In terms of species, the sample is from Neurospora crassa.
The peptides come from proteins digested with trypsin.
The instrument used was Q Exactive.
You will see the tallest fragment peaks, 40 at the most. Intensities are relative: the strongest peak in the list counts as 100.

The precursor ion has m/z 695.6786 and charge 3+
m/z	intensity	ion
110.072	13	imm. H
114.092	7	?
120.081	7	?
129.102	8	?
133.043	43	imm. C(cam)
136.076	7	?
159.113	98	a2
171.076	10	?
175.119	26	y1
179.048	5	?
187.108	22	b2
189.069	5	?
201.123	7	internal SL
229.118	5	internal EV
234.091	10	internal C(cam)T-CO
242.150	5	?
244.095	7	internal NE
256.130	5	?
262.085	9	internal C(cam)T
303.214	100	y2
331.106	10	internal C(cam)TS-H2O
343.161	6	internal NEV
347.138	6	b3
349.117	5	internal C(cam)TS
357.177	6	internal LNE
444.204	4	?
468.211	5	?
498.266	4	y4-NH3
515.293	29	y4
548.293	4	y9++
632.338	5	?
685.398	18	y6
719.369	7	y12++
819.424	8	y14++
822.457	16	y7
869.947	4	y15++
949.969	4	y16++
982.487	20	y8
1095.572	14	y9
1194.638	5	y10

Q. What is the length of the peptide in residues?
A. Residue count: 18.

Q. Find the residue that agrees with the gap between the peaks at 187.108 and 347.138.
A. Gap of 160.030 observed, consistent with residue mass 160.031 for cysteine (C) with carbamidomethylation.

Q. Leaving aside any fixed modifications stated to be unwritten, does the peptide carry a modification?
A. Reportable modification: yes; carbamidomethylation on C3 and carbamidomethylation on C11.

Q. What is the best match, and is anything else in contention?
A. {"SVC(cam)TSLNEVIC(cam)HGIPDKR": "firm"}